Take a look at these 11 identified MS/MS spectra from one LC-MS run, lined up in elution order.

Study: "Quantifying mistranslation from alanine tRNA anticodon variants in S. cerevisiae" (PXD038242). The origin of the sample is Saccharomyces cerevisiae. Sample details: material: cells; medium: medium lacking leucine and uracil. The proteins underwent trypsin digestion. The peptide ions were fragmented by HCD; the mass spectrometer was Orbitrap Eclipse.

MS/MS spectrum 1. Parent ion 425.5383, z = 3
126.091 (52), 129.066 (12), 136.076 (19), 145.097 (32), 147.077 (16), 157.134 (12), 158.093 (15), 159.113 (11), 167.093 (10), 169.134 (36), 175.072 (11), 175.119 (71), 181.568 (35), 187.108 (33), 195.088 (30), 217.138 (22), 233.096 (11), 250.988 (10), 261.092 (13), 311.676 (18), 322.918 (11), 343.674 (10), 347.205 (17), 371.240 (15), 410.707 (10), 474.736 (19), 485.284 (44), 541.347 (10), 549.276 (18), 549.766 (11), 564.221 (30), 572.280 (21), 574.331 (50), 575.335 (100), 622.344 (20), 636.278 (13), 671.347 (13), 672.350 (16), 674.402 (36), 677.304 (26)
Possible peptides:
1. IMETNHGM(+15.99)K(+42.01)R 0.90
Calculated mass: 1273.5907 Da
Matched intensity: 28%
Protein: Myosin-5 (MYO5, Q04439)
Organism: Saccharomyces cerevisiae
What each peak is: 175.119 (y1 +R), 549.276 (y4 +GM(+15.99)K(+42.01)), 343.674 (y5 2+ +H), 158.093 (y1-NH3), 485.284 (y4-CH4SO), 622.344 (y5-CH4SO), 311.676 (y5-CH4SO 2+), 217.138 (a2), 126.091 (immonium K(ac)-NH3)

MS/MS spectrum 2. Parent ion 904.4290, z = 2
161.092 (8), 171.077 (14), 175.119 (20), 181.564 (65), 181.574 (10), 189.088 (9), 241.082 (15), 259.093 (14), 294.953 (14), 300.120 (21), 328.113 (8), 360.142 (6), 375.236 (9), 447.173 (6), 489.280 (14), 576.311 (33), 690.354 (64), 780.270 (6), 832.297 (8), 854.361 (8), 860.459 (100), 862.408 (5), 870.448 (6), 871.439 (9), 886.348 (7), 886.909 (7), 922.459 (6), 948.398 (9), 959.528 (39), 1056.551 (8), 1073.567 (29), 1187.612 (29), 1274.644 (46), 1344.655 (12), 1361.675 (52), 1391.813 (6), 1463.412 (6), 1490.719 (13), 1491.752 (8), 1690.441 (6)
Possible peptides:
1. STEESSNNVK(+42.01)NSNSIR 0.99
Calculated mass: 1806.8344 Da
Matched intensity: 77%
Protein: Kelch repeat-containing protein 1 (KEL1, P38853)
Organism: Saccharomyces cerevisiae
What each peak is: 175.119 (y1 +R), 375.236 (y3 +SI), 489.280 (y4 +N), 576.311 (y5 +S), 690.354 (y6 +N), 860.459 (y7 +K(+42.01)), 959.528 (y8 +V), 1073.567 (y9 +N), 1187.612 (y10 +N), 1274.644 (y11 +S), 1361.675 (y12 +S), 1490.719 (y13 +E), 189.088 (b2 +ST), 447.173 (b4 +EE), 948.398 (b9), 1056.551 (y9-NH3), 1344.655 (y12-NH3), 171.077 (b2-H2O), 300.120 (b3-H2O), 832.297 (b8-NH3), 161.092 (a2), 241.082 (int EE-H2O), 259.093 (int EE), 360.142 (int TEE)

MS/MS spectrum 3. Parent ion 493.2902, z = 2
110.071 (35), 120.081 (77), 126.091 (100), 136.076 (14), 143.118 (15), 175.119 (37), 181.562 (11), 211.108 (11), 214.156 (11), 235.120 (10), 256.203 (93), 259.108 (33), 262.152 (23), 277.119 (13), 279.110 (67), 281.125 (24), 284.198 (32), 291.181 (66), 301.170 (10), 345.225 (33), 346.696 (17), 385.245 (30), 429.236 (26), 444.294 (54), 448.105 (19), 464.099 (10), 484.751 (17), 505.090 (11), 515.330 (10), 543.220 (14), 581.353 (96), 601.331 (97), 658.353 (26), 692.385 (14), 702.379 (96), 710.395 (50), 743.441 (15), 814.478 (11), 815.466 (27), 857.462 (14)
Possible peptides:
1. K(+42.01)LTPIESR 0.99
Calculated mass: 984.5604 Da
Matched intensity: 41%
Protein: Uncharacterized protein YGR237C (YGR237C, P50089)
Organism: Saccharomyces cerevisiae
What each peak is: 175.119 (y1 +R), 262.152 (y2 +S), 601.331 (y5 +PIE), 301.170 (y5 2+), 702.379 (y6 +T), 815.466 (y7 +L), 284.198 (b2 +K(+42.01)L), 385.245 (b3 +T), 143.118 (a1), 256.203 (a2), 126.091 (immonium K(ac)-NH3)

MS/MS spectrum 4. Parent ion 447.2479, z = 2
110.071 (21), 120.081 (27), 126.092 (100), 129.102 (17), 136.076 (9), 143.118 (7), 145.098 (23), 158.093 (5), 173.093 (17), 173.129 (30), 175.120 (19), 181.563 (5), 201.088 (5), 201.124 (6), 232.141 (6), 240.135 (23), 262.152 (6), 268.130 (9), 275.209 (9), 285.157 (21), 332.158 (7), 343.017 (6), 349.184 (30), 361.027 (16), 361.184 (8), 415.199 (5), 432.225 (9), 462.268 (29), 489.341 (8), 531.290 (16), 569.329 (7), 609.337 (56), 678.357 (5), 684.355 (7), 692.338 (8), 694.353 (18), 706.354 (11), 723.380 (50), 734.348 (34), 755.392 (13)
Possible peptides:
1. K(+42.01)NFLSSR 0.85
2. (+42.01)-KNFLSSR 0.10
The doubt is over which residue is modified.
Calculated mass: 892.4767 Da
Matched intensity: 60%
Protein: Zinc-regulated transporter 3 (ZRT3, P34240)
Organism: Saccharomyces cerevisiae
What each peak is for the first candidate: 175.120 (y1 +R), 262.152 (y2 +S), 349.184 (y3 +S), 462.268 (y4 +L), 609.337 (y5 +F), 723.380 (y6 +N), 285.157 (b2 +K(+42.01)N), 432.225 (b3 +F), 158.093 (y1-NH3), 332.158 (y3-NH3), 706.354 (y6-NH3), 268.130 (b2-NH3), 415.199 (b3-NH3), 143.118 (a1), 173.129 (int LS-CO), 201.124 (int LS), 120.081 (immonium F), 126.092 (immonium K(ac)-NH3)

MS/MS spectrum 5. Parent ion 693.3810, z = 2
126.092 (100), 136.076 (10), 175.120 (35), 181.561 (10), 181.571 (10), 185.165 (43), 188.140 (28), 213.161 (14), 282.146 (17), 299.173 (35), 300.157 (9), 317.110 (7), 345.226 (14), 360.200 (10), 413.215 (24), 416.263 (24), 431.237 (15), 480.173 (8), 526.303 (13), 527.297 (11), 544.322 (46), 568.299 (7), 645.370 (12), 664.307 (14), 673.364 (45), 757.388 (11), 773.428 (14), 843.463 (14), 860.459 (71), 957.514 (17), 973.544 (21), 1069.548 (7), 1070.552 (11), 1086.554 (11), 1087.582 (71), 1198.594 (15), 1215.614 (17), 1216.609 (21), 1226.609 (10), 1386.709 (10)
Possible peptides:
1. K(+42.01)QNISQTLAANR 0.99
Calculated mass: 1384.7423 Da
Matched intensity: 57%
Protein: Pre-rRNA-processing protein FHL1 (FHL1, P39521)
Organism: Saccharomyces cerevisiae
What each peak is: 175.120 (y1 +R), 360.200 (y3 +AN), 431.237 (y4 +A), 544.322 (y5 +L), 645.370 (y6 +T), 773.428 (y7 +Q), 860.459 (y8 +S), 973.544 (y9 +I), 1087.582 (y10 +N), 299.173 (b2 +K(+42.01)Q), 413.215 (b3 +N), 526.303 (b4 +I), 527.297 (y5-NH3), 1070.552 (y10-NH3), 282.146 (b2-NH3), 126.092 (immonium K(ac)-NH3)

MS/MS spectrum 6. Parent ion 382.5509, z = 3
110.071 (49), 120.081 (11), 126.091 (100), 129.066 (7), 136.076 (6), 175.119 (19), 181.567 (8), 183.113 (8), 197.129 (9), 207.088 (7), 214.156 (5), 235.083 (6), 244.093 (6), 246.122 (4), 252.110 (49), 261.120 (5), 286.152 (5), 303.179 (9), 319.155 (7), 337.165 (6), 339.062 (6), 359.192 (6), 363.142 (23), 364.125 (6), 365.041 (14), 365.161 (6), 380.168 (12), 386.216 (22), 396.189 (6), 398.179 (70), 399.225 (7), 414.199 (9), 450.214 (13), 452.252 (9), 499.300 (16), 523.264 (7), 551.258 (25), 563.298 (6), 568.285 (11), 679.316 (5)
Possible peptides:
1. EVK(+42.01)AILM(+15.99)QR 0.90
Calculated mass: 1144.6274 Da
Matched intensity: 34%
Protein: Small ribosomal subunit protein eS4B (RPS4B, P0CX36)
Organism: Saccharomyces cerevisiae
What each peak is: 175.119 (y1 +R), 303.179 (y2 +Q), 450.214 (y3 +M(+15.99)), 563.298 (y4 +L), 399.225 (b3 +EVK(+42.01)), 286.152 (y2-NH3), 386.216 (y3-CH4SO), 499.300 (y4-CH4SO), 452.252 (b4-H2O), 126.091 (immonium K(ac)-NH3)

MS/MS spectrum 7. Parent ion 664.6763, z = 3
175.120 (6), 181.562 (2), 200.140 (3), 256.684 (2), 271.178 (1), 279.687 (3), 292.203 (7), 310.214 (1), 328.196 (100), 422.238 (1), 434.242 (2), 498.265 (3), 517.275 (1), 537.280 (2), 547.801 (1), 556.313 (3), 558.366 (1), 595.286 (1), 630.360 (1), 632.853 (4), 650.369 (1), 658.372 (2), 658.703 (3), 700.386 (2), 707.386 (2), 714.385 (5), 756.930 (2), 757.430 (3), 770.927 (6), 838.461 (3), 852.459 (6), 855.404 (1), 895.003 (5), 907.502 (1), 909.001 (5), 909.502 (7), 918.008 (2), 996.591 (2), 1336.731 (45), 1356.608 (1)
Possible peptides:
1. NIPVLVC(+57.02)C(+57.02)ESLK(+42.01)FSQR 0.90
Calculated mass: 1990.9969 Da
Matched intensity: 6%
Protein: Translation initiation factor eIF2B subunit delta (GCD2, P12754)
Organism: Saccharomyces cerevisiae
What each peak is: 175.120 (y1 +R), 537.280 (y4 +FSQ), 707.386 (y5 +K(+42.01)), 907.502 (y7 +SL), 1356.608 (y10 +C(+57.02)C(+57.02)E), 200.140 (a2)

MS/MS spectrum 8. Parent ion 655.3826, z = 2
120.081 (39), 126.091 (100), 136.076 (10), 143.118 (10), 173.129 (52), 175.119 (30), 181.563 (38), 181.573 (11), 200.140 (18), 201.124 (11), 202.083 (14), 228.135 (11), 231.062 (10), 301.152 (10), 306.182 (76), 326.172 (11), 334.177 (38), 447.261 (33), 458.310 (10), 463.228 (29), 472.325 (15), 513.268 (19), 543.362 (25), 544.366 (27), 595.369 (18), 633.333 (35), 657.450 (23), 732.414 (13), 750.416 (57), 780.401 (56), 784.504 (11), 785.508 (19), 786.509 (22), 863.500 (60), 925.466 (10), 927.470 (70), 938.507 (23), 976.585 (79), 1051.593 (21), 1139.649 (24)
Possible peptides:
1. K(+42.01)YLLSEIFVR 0.99
Calculated mass: 1308.7442 Da
Matched intensity: 47%
Protein: Flavin adenine dinucleotide synthase (FAD1, P38913)
Organism: Saccharomyces cerevisiae
What each peak is: 175.119 (y1 +R), 750.416 (y6), 863.500 (y7 +L), 976.585 (y8 +L), 1139.649 (y9 +Y), 334.177 (b2 +K(+42.01)Y), 447.261 (b3 +L), 143.118 (a1), 306.182 (a2), 120.081 (immonium F), 126.091 (immonium K(ac)-NH3), 136.076 (immonium Y)

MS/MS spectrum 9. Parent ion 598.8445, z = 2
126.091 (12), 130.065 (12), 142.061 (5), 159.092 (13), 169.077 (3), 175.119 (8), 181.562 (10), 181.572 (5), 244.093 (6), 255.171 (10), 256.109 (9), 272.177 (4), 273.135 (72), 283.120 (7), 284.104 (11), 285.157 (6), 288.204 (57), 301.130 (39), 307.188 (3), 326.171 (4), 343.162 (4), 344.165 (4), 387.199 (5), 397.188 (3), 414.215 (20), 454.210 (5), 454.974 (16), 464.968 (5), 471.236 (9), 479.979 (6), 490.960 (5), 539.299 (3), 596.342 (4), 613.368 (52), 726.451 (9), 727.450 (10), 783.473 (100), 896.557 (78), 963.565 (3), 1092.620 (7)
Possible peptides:
1. NWLGLPIDIR 0.99
Calculated mass: 1195.6713 Da
Matched intensity: 77%
Protein: Dolichyl-diphosphooligosaccharide--protein glycosyltransferase subunit STT3 (STT3, P39007)
Organism: Saccharomyces cerevisiae
What each peak is: 175.119 (y1 +R), 288.204 (y2 +I), 613.368 (y5 +PID), 307.188 (y5 2+), 726.451 (y6 +L), 783.473 (y7 +G), 896.557 (y8 +L), 301.130 (b2 +NW), 414.215 (b3 +L), 471.236 (b4 +G), 596.342 (y5-NH3), 283.120 (b2-H2O), 284.104 (b2-NH3), 397.188 (b3-NH3), 454.210 (b4-NH3), 273.135 (a2), 326.171 (int PID), 159.092 (immonium W)

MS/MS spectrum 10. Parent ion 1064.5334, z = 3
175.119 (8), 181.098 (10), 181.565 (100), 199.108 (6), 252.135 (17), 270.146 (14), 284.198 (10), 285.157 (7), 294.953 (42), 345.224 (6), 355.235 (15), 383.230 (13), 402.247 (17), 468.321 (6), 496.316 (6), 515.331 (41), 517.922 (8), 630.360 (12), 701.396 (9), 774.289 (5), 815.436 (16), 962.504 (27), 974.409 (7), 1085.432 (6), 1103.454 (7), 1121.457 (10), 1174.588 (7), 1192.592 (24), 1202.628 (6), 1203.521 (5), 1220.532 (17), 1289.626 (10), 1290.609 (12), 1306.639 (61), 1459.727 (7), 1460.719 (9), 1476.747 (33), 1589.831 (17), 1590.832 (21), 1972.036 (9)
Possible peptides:
1. ASQSSDSESIEVPTAILK(+42.01)NETFNADLGGLR 0.90
Calculated mass: 3190.5630 Da
Matched intensity: 71%
Protein: Intermembrane lipid transfer protein VPS13 (VPS13, Q07878)
Organism: Saccharomyces cerevisiae
What each peak is: 175.119 (y1 +R), 345.224 (y3 +GL), 402.247 (y4 +G), 515.331 (y5 +L), 630.360 (y6 +D), 701.396 (y7 +A), 815.436 (y8 +N), 962.504 (y9 +F), 1192.592 (y11 +ET), 1306.639 (y12 +N), 1476.747 (y13 +K(+42.01)), 1589.831 (y14 +L), 1972.036 (y18), 1121.457 (b11), 1220.532 (b12 +V), 1174.588 (y11-H2O), 1289.626 (y12-NH3), 1459.727 (y13-NH3), 774.289 (b8-H2O), 974.409 (b10-H2O), 1103.454 (b11-H2O), 181.098 (int PT-H2O), 199.108 (int PT), 252.135 (int PTA-H2O), 270.146 (int PTA), 284.198 (int LK(+42.01)), 285.157 (int K(+42.01)N), 383.230 (int PTAI), 468.321 (int AILK(+42.01)), 496.316 (int PTAIL), 1460.719 (y13-NH3 isotope), 1590.832 (y14 isotope)

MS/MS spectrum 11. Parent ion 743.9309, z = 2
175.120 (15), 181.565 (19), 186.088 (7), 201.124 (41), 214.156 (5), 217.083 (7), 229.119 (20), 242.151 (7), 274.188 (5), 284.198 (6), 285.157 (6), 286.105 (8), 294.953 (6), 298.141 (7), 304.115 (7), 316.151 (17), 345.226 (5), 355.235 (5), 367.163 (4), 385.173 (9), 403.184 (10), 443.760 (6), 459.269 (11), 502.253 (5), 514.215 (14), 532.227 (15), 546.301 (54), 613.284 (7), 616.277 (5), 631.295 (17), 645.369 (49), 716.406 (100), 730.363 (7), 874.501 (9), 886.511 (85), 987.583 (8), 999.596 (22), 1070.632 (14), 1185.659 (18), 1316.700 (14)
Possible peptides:
1. DTLK(+42.01)ILESLTGVR 0.90
Calculated mass: 1485.8403 Da
Matched intensity: 6%
Protein: Outer kinetochore KNL1 complex subunit SPC105 (SPC105, P53148)
Organism: Saccharomyces cerevisiae
What each peak is: 175.120 (y1 +R), 274.188 (y2 +V), 874.501 (y8), 987.583 (y9 +I), 217.083 (b2 +DT)